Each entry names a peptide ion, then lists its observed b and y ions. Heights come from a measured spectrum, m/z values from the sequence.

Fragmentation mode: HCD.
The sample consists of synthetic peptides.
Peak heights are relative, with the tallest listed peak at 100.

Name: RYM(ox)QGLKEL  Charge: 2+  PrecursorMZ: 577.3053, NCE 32
mz:132.10 ab:6 "y1"
mz:261.14 ab:4 "y2"
mz:298.14 ab:6 "b4++"
mz:320.17 ab:2 "b2"
mz:326.65 ab:14 "b5++"
mz:389.24 ab:19 "y3"
mz:447.24 ab:1 "b7++"
mz:467.21 ab:7 "b3"
mz:502.32 ab:1 "y4"
mz:511.76 ab:70 "b8++"
mz:559.34 ab:1 "y5"
mz:595.27 ab:6 "b4"
mz:652.29 ab:27 "b5"
mz:765.37 ab:100 "b6"
mz:893.47 ab:17 "b7"
mz:1022.51 ab:1 "b8"

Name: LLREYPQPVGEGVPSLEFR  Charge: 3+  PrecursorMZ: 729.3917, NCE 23
mz:175.12 ab:1 "y1"
mz:226.12 ab:3 "y3++"
mz:322.19 ab:1 "y2"
mz:374.70 ab:30 "y6++"
mz:386.72 ab:2 "b6++"
mz:424.24 ab:1 "y7++"
mz:450.75 ab:16 "b7++"
mz:499.28 ab:12 "b8++"
mz:545.78 ab:1 "y10++"
mz:548.81 ab:19 "b9++"
mz:577.32 ab:5 "b10++"
mz:641.84 ab:11 "b11++"
mz:643.84 ab:28 "y12++"
mz:651.35 ab:2 "y5"
mz:670.35 ab:30 "b12++"
mz:675.38 ab:8 "b5"
mz:719.89 ab:39 "b13++"
mz:748.40 ab:100 "y6"
mz:756.40 ab:3 "y14++"
mz:772.44 ab:1 "b6"
mz:847.47 ab:4 "y7"
mz:900.49 ab:41 "b7"
mz:904.49 ab:14 "y8"
mz:1033.53 ab:4 "y9"
mz:1090.55 ab:26 "y10"
mz:1096.61 ab:5 "b9"
mz:1153.64 ab:1 "b10"
mz:1189.62 ab:2 "y11"
mz:1286.67 ab:4 "y12"
mz:1339.70 ab:3 "b12"
mz:1438.77 ab:6 "b13"

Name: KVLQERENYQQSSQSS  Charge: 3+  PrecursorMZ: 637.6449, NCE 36
mz:106.05 ab:52 "y1"
mz:193.08 ab:100 "y2"
mz:228.17 ab:10 "b2"
mz:321.14 ab:7 "y3"
mz:341.25 ab:6 "b3"
mz:377.73 ab:1 "b6++"
mz:408.17 ab:1 "y4"
mz:442.25 ab:2 "b7++"
mz:469.31 ab:2 "b4"
mz:495.20 ab:1 "y5"
mz:499.27 ab:21 "b8++"
mz:580.81 ab:41 "b9++"
mz:598.36 ab:1 "b5"
mz:623.26 ab:1 "y6"
mz:644.84 ab:90 "b10++"
mz:708.87 ab:77 "b11++"
mz:752.38 ab:43 "b12++"
mz:754.46 ab:2 "b6"
mz:795.90 ab:33 "b13++"
mz:859.93 ab:22 "b14++"
mz:883.50 ab:3 "b7"
mz:903.44 ab:3 "b15++"
mz:997.54 ab:6 "b8"
mz:1160.61 ab:10 "b9"
mz:1288.66 ab:8 "b10"

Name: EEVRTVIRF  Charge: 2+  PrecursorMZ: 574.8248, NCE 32
mz:166.09 ab:21 "y1"
mz:259.09 ab:13 "b2"
mz:322.19 ab:8 "y2"
mz:445.78 ab:100 "y7++"
mz:492.29 ab:41 "b8++"
mz:510.30 ab:20 "y8++"
mz:534.34 ab:7 "y4"
mz:635.39 ab:25 "y5"
mz:714.38 ab:9 "b6"
mz:827.46 ab:24 "b7"

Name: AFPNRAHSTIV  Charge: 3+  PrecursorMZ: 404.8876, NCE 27
mz:118.09 ab:100 "y1"
mz:219.11 ab:63 "b2"
mz:231.17 ab:28 "y2"
mz:397.71 ab:28 "b7++"
mz:441.22 ab:29 "b8++"
mz:491.75 ab:24 "b9++"
mz:497.78 ab:87 "y9++"
mz:794.41 ab:8 "b7"

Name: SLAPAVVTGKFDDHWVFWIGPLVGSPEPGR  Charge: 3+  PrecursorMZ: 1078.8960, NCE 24
mz:175.12 ab:4 "y1"
mz:201.12 ab:15 "b2"
mz:272.16 ab:12 "b3"
mz:329.19 ab:12 "y3"
mz:369.21 ab:2 "b4"
mz:440.25 ab:5 "b5"
mz:504.78 ab:6 "y10++"
mz:533.29 ab:3 "y11++"
mz:539.32 ab:14 "b6"
mz:555.29 ab:8 "y5"
mz:638.39 ab:7 "b7"
mz:642.32 ab:5 "y6"
mz:699.34 ab:22 "y7"
mz:719.87 ab:8 "b14++"
mz:739.43 ab:5 "b8"
mz:798.41 ab:8 "y8"
mz:812.91 ab:23 "b15++"
mz:862.44 ab:32 "b16++"
mz:935.98 ab:26 "b17++"
mz:967.51 ab:3 "y17++"
mz:1008.55 ab:43 "y10"
mz:1025.02 ab:4 "y18++"
mz:1029.02 ab:32 "b18++"
mz:1065.57 ab:100 "y11"
mz:1085.56 ab:62 "b19++"
mz:1114.07 ab:29 "b20++"
mz:1178.65 ab:26 "y12"
mz:1186.65 ab:3 "b12"
mz:1219.14 ab:5 "b22++"
mz:1220.12 ab:4 "y21++"
mz:1268.67 ab:10 "b23++"
mz:1297.18 ab:4 "b24++"
mz:1299.15 ab:5 "y23++"
mz:1340.70 ab:5 "b25++"
mz:1348.68 ab:7 "y24++"
mz:1364.73 ab:16 "y13"
mz:1398.22 ab:5 "y25++"
mz:1453.75 ab:5 "b27++"
mz:1482.26 ab:9 "y27++"
mz:1511.80 ab:15 "y14"

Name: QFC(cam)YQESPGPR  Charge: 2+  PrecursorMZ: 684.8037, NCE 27
mz:175.12 ab:2 "y1"
mz:272.17 ab:5 "y2"
mz:276.13 ab:27 "b2"
mz:329.19 ab:8 "y3"
mz:385.69 ab:2 "y7++"
mz:426.25 ab:78 "y4"
mz:436.16 ab:19 "b3"
mz:467.22 ab:5 "y8++"
mz:513.28 ab:81 "y5"
mz:547.24 ab:21 "y9++"
mz:599.23 ab:7 "b4"
mz:620.77 ab:6 "y10++"
mz:642.32 ab:86 "y6"
mz:727.29 ab:2 "b5"
mz:770.38 ab:93 "y7"
mz:856.33 ab:2 "b6"
mz:933.44 ab:90 "y8"
mz:943.36 ab:2 "b7"
mz:1093.47 ab:100 "y9"
mz:1194.49 ab:1 "b10"
mz:1240.54 ab:9 "y10"

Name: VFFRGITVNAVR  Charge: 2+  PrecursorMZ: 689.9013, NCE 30
mz:175.12 ab:100 "y1"
mz:247.14 ab:29 "b2"
mz:274.19 ab:5 "y2"
mz:459.27 ab:4 "y4"
mz:517.79 ab:22 "b9++"
mz:550.31 ab:32 "b4"
mz:553.31 ab:22 "b10++"
mz:558.34 ab:26 "y5"
mz:566.83 ab:17 "y10++"
mz:640.37 ab:6 "y11++"
mz:659.38 ab:35 "y6"
mz:720.42 ab:5 "b6"
mz:772.47 ab:16 "y7"
mz:829.49 ab:77 "y8"
mz:920.54 ab:17 "b8"
mz:1034.58 ab:18 "b9"
mz:1105.62 ab:32 "b10"
mz:1204.68 ab:37 "b11"

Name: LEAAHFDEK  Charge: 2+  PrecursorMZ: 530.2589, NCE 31
mz:147.11 ab:21 "y1"
mz:243.13 ab:68 "b2"
mz:276.16 ab:51 "y2"
mz:314.17 ab:22 "b3"
mz:335.17 ab:1 "b6++"
mz:338.16 ab:11 "y5++"
mz:373.68 ab:5 "y6++"
mz:385.21 ab:3 "b4"
mz:391.18 ab:14 "y3"
mz:409.20 ab:32 "y7++"
mz:473.72 ab:17 "y8++"
mz:522.27 ab:13 "b5"
mz:538.25 ab:32 "y4"
mz:669.34 ab:6 "b6"
mz:675.31 ab:42 "y5"
mz:746.35 ab:28 "y6"
mz:784.36 ab:42 "b7"
mz:817.38 ab:100 "y7"
mz:913.41 ab:7 "b8"
mz:946.43 ab:38 "y8"

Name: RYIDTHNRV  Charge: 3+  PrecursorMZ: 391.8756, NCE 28
mz:118.09 ab:1 "y1"
mz:263.15 ab:47 "y4++"
mz:274.19 ab:3 "y2"
mz:313.67 ab:52 "y5++"
mz:320.17 ab:11 "b2"
mz:388.23 ab:61 "y3"
mz:393.70 ab:2 "b6++"
mz:427.73 ab:1 "y7++"
mz:433.26 ab:12 "b3"
mz:450.72 ab:1 "b7++"
mz:509.26 ab:2 "y8++"
mz:525.29 ab:27 "y4"
mz:528.77 ab:1 "b8++"
mz:548.28 ab:100 "b4"
mz:626.34 ab:7 "y5"
mz:649.33 ab:16 "b5"
mz:741.36 ab:5 "y6"
mz:854.45 ab:2 "y7"
mz:1017.51 ab:1 "y8"

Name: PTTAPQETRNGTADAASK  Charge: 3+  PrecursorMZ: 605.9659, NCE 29
mz:147.11 ab:4 "y1"
mz:199.11 ab:20 "b2"
mz:234.14 ab:9 "y2"
mz:300.16 ab:6 "b3"
mz:305.18 ab:3 "y3"
mz:371.19 ab:9 "b4"
mz:376.22 ab:11 "y4"
mz:491.25 ab:1 "y5"
mz:491.75 ab:1 "b9++"
mz:546.28 ab:9 "y11++"
mz:562.28 ab:4 "y6"
mz:610.80 ab:2 "y12++"
mz:663.33 ab:1 "b13++"
mz:663.33 ab:1 "y7"
mz:674.83 ab:3 "y13++"
mz:720.84 ab:4 "b14++"
mz:723.35 ab:100 "y14++"
mz:725.35 ab:1 "b7"
mz:756.36 ab:2 "b15++"
mz:758.87 ab:24 "y15++"
mz:791.88 ab:2 "b16++"
mz:809.40 ab:79 "y16++"
mz:834.40 ab:2 "y9"
mz:835.39 ab:2 "b17++"
mz:859.92 ab:52 "y17++"
mz:1091.54 ab:1 "y11"
mz:1445.70 ab:1 "y14"

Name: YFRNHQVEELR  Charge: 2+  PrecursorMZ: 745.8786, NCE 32
mz:175.12 ab:75 "y1"
mz:288.20 ab:100 "y2"
mz:311.14 ab:4 "b2"
mz:417.25 ab:20 "y3"
mz:423.70 ab:9 "b6++"
mz:467.24 ab:11 "b3"
mz:473.24 ab:5 "b7++"
mz:512.76 ab:5 "y8++"
mz:537.76 ab:14 "b8++"
mz:546.29 ab:4 "y4"
mz:581.28 ab:7 "b4"
mz:590.81 ab:8 "y9++"
mz:602.28 ab:21 "b9++"
mz:645.36 ab:10 "y5"
mz:658.82 ab:6 "b10++"
mz:664.35 ab:5 "y10++"
mz:718.34 ab:11 "b5"
mz:773.42 ab:13 "y6"
mz:846.40 ab:6 "b6"
mz:910.47 ab:17 "y7"
mz:945.47 ab:7 "b7"
mz:1024.52 ab:24 "y8"
mz:1074.51 ab:18 "b8"
mz:1203.55 ab:51 "b9"
mz:1316.64 ab:13 "b10"

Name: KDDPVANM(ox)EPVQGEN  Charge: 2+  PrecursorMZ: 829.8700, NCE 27
mz:133.06 ab:22 "y1"
mz:244.13 ab:8 "b2"
mz:262.10 ab:5 "y2"
mz:319.12 ab:24 "y3"
mz:359.16 ab:45 "b3"
mz:447.18 ab:60 "y4"
mz:508.72 ab:6 "b9++"
mz:546.25 ab:5 "y5"
mz:555.28 ab:87 "b5"
mz:557.25 ab:16 "b10++"
mz:606.78 ab:14 "b11++"
mz:626.31 ab:69 "b6"
mz:643.30 ab:86 "y6"
mz:670.81 ab:34 "b12++"
mz:699.32 ab:29 "b13++"
mz:740.36 ab:12 "b7"
mz:763.84 ab:19 "b14++"
mz:772.35 ab:12 "y7"
mz:887.39 ab:19 "b8"
mz:919.38 ab:6 "y8"
mz:1016.44 ab:100 "b9"
mz:1033.43 ab:13 "y9"
mz:1104.46 ab:14 "y10"
mz:1113.49 ab:6 "b10"
mz:1212.56 ab:74 "b11"
mz:1300.58 ab:4 "y12"
mz:1340.62 ab:22 "b12"
mz:1397.64 ab:4 "b13"

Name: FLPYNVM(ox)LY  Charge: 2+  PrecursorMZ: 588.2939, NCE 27
mz:182.08 ab:100 "y1"
mz:261.16 ab:65 "b2"
mz:295.17 ab:46 "y2"
mz:442.20 ab:19 "y3"
mz:881.42 ab:36 "b7"
mz:915.43 ab:66 "y7"
mz:994.51 ab:20 "b8"